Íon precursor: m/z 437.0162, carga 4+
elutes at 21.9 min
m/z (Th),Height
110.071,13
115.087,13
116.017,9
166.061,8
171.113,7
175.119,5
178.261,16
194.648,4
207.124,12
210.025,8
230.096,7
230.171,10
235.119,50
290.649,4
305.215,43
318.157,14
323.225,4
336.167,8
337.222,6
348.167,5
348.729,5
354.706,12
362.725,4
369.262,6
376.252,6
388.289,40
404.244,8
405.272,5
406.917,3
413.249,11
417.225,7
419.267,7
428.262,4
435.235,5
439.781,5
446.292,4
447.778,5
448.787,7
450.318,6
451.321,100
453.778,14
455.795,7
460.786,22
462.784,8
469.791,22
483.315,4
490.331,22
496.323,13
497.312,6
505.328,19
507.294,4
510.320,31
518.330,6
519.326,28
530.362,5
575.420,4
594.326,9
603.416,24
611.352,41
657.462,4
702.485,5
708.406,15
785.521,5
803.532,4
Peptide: IGK(+304.21)PHTVPC(+57.02)K(+304.21)
Probability correct: 0.99
Molecular formula: C66[13C]14H135N17[15N]4O19S
Theoretical neutral mass: 1744.0315 Da
Mass error: +2.4 ppm
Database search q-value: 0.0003
Measured neutral mass: 1744.036 Da
Residues whose order the peaks leave open: I1-G2, P4-H5
Assignments:
| m/z | ion |
|---|---|
| 110.071 | H immonium |
| 171.113 | b2 |
| 207.124 | internal-PH-28 |
| 235.119 | internal-PH |
| 305.215 | cleaved tag |
| 318.157 | internal-PHT-18 |
| 336.167 | internal-PHT |
| 354.706 | y3^2+ |
| 404.244 | y4^2+ |
| 419.267 | b5^2+ |
| 435.235 | internal-PHTV |
| 451.321 | y1 |
| 460.786 | b6-18^2+ |
| 469.791 | b6^2+ |
| 490.331 | internal-GK(+304.21) |
| 510.320 | b7-18^2+ |
| 519.326 | b7^2+ |
| 530.362 | internal-K(+304.21)P |
| 575.420 | a3 |
| 594.326 | y2-17 |
| 603.416 | b3 |
| 611.352 | y2 |
| 708.406 | y3 |

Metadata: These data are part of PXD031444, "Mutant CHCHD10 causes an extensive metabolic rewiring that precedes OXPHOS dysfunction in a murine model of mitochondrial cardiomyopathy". The biological source of the sample is Mus musculus. Sample details: material: heart. Protein cleavage by trypsin. Instrument: Orbitrap Fusion Lumos (fragmentation by HCD).